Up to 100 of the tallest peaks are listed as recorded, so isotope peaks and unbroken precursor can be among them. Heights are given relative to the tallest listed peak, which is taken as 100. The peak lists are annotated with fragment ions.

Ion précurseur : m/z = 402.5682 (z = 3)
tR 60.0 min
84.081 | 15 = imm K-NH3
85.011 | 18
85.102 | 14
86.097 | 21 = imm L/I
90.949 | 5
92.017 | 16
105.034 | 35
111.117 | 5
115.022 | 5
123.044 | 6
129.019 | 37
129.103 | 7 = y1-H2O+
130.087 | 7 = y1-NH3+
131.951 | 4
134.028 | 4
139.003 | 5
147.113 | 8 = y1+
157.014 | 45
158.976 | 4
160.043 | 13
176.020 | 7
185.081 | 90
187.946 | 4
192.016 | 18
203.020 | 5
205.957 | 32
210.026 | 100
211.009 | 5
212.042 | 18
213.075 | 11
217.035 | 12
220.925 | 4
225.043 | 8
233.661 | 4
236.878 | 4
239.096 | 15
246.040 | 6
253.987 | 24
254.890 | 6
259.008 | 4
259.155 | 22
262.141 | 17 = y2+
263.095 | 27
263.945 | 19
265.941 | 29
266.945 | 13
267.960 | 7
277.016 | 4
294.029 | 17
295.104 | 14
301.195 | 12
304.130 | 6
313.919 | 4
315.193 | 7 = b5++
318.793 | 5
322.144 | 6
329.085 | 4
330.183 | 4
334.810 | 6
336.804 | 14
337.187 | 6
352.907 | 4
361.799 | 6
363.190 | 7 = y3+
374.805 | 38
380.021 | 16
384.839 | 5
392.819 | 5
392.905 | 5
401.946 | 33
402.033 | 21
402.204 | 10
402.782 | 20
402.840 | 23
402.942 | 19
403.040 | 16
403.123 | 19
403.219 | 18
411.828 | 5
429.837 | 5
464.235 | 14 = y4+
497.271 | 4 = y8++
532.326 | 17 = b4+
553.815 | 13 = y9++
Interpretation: VIRYPLTTDK
Reliability: strong
Runners-up: nothing close
Mods: none
Elemental formula: C55H92N14O16
Calculated monoisotopic mass: 1204.6816 Da

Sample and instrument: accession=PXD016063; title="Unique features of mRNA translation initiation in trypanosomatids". The study covers Leishmania tarentolae and Trypanosoma cruzi strain CL Brener. The study determines the cryo-EM structure of the 43S pre-initiation complex from Trypanosoma cruzi and compares features with mammals. Mass spectrometry identified the protein composition of purified initiation complexes, including a kinetoplastid-specific DDX60-like helicase. Protease for the digest: trypsin. What were the spectra measured on? Q Exactive.